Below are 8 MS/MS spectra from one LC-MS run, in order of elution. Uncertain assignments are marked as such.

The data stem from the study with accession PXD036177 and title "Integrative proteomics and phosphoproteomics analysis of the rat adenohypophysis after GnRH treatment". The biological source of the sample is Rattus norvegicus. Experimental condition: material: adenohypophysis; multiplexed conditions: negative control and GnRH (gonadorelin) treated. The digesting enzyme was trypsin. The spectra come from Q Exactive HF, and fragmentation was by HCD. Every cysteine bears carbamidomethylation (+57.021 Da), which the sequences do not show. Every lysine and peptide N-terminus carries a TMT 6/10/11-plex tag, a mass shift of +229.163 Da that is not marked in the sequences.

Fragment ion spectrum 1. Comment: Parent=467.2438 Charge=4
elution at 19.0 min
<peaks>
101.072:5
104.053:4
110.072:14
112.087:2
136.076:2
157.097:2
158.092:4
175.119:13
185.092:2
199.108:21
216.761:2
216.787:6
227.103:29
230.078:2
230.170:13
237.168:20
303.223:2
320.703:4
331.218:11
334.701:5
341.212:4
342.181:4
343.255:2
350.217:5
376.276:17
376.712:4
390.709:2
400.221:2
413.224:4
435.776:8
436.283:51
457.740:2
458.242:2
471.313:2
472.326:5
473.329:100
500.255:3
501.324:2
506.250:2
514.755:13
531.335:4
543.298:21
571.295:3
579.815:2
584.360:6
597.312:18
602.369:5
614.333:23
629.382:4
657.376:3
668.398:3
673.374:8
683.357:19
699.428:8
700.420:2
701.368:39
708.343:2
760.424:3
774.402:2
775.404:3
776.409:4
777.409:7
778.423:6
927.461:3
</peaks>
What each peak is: 175.119 [y1]; 413.224 [y3]; 500.255 [y4]; 597.312 [y5]; 343.255 [b1]; 531.335 [b3]; 668.398 [b4]; 334.701 [b4++]; 400.221 [b5++]; 514.755 [b7++]; 571.295 [b8++]; 158.092 [y1-NH3]; 708.343 [y6-NH3]; 101.072 [imm Q]; 104.053 [imm M]; 110.072 [imm H]; 112.087 [imm R-NH3]; 230.170 [whole tag]
Top candidate: LTSHMN[Deamidated]NLQPSHTR
Conf.: 55%
Could also be: LTSHMNN[Deamidated]LQPSHTR (40%)
The peaks do not settle the modification site.

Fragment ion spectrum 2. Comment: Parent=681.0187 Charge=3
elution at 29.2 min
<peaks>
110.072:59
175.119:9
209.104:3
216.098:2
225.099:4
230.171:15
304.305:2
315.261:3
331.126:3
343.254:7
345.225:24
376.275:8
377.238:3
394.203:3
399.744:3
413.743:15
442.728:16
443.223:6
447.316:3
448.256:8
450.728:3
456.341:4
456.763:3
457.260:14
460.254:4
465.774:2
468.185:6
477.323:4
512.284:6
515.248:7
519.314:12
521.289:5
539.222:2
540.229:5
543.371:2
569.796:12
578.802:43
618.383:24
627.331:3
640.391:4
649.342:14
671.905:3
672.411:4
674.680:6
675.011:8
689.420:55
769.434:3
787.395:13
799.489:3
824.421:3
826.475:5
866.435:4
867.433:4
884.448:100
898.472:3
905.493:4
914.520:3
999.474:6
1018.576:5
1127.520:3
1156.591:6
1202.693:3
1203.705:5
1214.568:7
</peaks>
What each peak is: 175.119 [y1]; 345.225 [y3]; 460.254 [y4]; 787.395 [y7]; 394.203 [y7++]; 884.448 [y8]; 442.728 [y8++]; 999.474 [y9]; 1214.568 [y11]; 377.238 [b1]; 519.314 [b3]; 618.383 [b4]; 689.420 [b5]; 826.475 [b6]; 413.743 [b6++]; 457.260 [b7++]; 521.289 [b8++]; 1156.591 [b9]; 578.802 [b9++]; 627.331 [b10++]; 443.223 [y4-NH3]; 866.435 [y8-H2O]; 448.256 [b7-H2O++]; 512.284 [b8-H2O++]; 569.796 [b9-H2O++]; 674.680 [p-H2O+++]; 675.011 [p-NH3+++]; 209.104 [internal AH]; 216.098 [internal SQ]; 225.099 [internal HS]; 331.126 [internal SQD]; 468.185 [internal HSQD]; 540.229 [internal PPTED]; 110.072 [imm H]; 230.171 [whole tag]; 867.433 [y8-H2O isotope]
Top candidate: FAAVAHSQDPPTEDGLR picked at isotope +1
Conf.: 99%
Elemental formula: C86[13C]4H139N24[15N]O29
Share of listed intensity explained: 82%

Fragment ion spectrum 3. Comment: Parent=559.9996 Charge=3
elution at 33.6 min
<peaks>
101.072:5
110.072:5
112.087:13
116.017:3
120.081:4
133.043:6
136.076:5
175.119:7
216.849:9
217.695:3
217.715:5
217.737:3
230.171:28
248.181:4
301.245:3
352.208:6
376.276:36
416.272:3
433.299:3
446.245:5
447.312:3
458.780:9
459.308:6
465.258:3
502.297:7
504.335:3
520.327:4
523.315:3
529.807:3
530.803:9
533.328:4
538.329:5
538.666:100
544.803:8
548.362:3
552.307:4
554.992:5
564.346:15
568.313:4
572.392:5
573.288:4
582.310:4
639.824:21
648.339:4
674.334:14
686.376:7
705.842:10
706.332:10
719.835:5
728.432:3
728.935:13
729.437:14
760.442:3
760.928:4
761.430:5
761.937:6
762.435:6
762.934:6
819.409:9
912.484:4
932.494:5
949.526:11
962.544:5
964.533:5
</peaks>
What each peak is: 376.276 [y1]; 523.315 [y2]; 416.272 [b2]; 352.208 [b4++]; 465.258 [b6++]; 912.484 [b6-NH3]; 538.666 [p-CH4SO+++]; 112.087 [imm R-NH3]; 230.171 [whole tag]
Top candidate: SVMRPELIM[Oxidation]K
Conf.: 65%
Could also be: none of these (35%)

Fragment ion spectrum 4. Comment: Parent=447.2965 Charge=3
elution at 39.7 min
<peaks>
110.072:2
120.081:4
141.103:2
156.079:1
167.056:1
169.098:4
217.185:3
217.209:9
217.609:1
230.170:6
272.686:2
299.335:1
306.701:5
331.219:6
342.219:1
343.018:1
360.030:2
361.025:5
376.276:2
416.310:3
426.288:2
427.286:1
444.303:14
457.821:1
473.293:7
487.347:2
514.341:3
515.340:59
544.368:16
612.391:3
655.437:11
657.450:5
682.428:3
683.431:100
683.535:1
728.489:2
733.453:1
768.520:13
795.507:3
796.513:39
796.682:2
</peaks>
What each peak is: 376.276 [y1]; 544.368 [y3]; 272.686 [y3++]; 657.450 [y4]; 728.489 [y5]; 331.219 [b1]; 444.303 [b2]; 515.340 [b3]; 612.391 [b4]; 683.431 [b5]; 796.513 [b6]; 427.286 [y2-H2O]; 426.288 [b2-H2O]; 416.310 [a2]; 487.347 [a3]; 655.437 [a5]; 768.520 [a6]; 141.103 [internal AP-CO]; 169.098 [internal AP]; 230.170 [whole tag]
Top candidate: TIAPALVS[Dehydrated]K
Conf.: 90%
Elemental formula: C57[13C]8H112N12[15N]2O15
Precursor error: +2.7 ppm
Share of listed intensity explained: 84%

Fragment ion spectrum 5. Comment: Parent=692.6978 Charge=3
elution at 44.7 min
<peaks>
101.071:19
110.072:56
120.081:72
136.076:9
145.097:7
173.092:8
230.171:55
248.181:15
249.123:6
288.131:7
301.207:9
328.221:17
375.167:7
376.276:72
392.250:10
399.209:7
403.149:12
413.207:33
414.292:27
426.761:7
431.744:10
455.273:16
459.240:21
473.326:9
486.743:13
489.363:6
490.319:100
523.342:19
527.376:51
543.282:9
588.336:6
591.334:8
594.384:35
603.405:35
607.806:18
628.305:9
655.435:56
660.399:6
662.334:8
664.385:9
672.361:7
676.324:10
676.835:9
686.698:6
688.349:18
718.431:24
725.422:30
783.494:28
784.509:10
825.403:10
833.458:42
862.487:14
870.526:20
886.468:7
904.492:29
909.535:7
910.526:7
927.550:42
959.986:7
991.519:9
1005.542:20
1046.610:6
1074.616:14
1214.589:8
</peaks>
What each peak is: 376.276 [y1]; 523.342 [y2]; 594.384 [y3]; 725.422 [y4]; 862.487 [y5]; 431.744 [y5++]; 991.519 [y6]; 459.240 [b2]; 688.349 [b5]; 825.403 [b6]; 413.207 [b6++]; 486.743 [b7++]; 543.282 [b8++]; 1214.589 [b9]; 607.806 [b9++]; 676.324 [b10++]; 686.698 [p-H2O+++]; 110.072 [imm H]; 120.081 [imm F]; 230.171 [whole tag]
Top candidate: NN[Deamidated]GTAHFLEHMAFK
Conf.: 90%
Could also be: N[Deamidated]NGTAHFLEHMAFK (10%)
The peaks do not settle the modification site.
Elemental formula: C88[13C]8H144N22[15N]2O25S
Precursor error: +2.5 ppm
Share of listed intensity explained: 40%
Protein's organism: Rattus norvegicus

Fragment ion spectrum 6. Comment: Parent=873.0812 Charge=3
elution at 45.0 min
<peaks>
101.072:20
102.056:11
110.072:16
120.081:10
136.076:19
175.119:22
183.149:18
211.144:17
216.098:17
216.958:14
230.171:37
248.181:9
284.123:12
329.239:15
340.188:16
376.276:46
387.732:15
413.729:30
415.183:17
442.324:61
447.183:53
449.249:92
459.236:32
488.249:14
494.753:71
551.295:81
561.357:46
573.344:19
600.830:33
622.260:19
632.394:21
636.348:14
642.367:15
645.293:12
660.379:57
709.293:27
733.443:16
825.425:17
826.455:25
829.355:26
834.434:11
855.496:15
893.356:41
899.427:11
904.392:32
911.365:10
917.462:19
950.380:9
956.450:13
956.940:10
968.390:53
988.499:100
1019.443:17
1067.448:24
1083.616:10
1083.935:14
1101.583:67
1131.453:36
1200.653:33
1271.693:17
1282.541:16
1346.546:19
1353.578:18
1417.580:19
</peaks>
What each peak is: 175.119 [y1]; 622.260 [y5]; 709.293 [y6]; 911.365 [y7]; 968.390 [y8]; 1131.453 [y9]; 1346.546 [y11]; 1417.580 [y12]; 573.344 [b3]; 660.379 [b4]; 917.462 [b6]; 988.499 [b7]; 1101.583 [b8]; 1200.653 [b9]; 1271.693 [b10]; 645.293 [y6-CH4SO]; 893.356 [y7-H2O]; 447.183 [y7-H2O++]; 904.392 [y8-CH4SO]; 950.380 [y8-H2O]; 1067.448 [y9-CH4SO]; 1282.541 [y11-CH4SO]; 1353.578 [y12-CH4SO]; 642.367 [b4-H2O]; 415.183 [internal TESP]; 101.072 [imm Q]; 102.056 [imm E]; 136.076 [imm Y]; 230.171 [whole tag]
Top candidate: LTESPCALVASQYGW[Oxidation]SGNM[Oxidation]ER
Conf.: 75%
Could also be: none of these (25%)

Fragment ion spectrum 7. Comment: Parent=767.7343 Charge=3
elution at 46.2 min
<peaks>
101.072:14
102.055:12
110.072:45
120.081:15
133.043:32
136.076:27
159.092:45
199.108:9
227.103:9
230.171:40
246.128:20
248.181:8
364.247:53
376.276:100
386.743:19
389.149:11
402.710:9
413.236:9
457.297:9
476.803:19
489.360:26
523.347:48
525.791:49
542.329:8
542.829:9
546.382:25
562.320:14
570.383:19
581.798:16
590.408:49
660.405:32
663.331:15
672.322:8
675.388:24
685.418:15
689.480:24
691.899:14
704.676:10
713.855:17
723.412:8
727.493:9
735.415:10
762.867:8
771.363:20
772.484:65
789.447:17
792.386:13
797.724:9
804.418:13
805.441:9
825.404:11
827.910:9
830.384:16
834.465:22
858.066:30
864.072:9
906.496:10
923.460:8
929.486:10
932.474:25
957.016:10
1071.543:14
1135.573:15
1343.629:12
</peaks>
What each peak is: 376.276 [y1]; 489.360 [y2]; 546.382 [y3]; 772.484 [y5]; 386.743 [y5++]; 457.297 [b2]; 570.383 [b3]; 929.486 [b6]; 1343.629 [b10]; 101.072 [imm Q]; 102.055 [imm E]; 159.092 [imm W]; 230.171 [whole tag]
Top candidate: NLIDEDGNN[Deamidated]QWPEGLK
Conf.: 45%
Could also be: NLIDEDGN[Deamidated]NQWPEGLK (40%); NLIDEDGNNQ[Deamidated]WPEGLK (10%)
The peaks do not settle the modification site.

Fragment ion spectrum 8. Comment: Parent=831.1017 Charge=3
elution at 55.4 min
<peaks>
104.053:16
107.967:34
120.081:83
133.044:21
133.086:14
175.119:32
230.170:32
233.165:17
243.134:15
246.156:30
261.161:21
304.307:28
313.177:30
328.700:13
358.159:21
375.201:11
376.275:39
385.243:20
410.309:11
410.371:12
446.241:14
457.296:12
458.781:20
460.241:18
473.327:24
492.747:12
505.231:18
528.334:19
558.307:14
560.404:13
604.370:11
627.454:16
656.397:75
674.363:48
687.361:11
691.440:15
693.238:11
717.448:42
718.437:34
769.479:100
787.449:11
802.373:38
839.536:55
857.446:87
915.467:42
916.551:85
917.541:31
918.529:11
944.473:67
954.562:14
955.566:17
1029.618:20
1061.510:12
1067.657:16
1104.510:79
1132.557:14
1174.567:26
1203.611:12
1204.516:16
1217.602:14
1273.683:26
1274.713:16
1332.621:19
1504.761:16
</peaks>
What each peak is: 175.119 [y1]; 246.156 [y2]; 375.201 [y3]; 446.241 [y4]; 857.446 [y8]; 944.473 [y9]; 1104.510 [y10]; 1217.602 [y11]; 1332.621 [y12]; 457.296 [b2]; 528.334 [b3]; 656.397 [b4]; 769.479 [b5]; 916.551 [b6]; 1029.618 [b7]; 1273.683 [b9]; 233.165 [internal IF-CO]; 243.134 [internal LE]; 261.161 [internal IF]; 358.159 [internal LED]; 505.231 [internal FLED]; 120.081 [imm F]; 133.044 [imm C(cam)]; 230.170 [whole tag]
Top candidate: NLAQIFLEDLCSPSQVAEAR picked at isotope +1
Conf.: 99%
Elemental formula: C105[13C]4H177N28[15N]O35S
Share of listed intensity explained: 52%
Protein's organism: Rattus norvegicus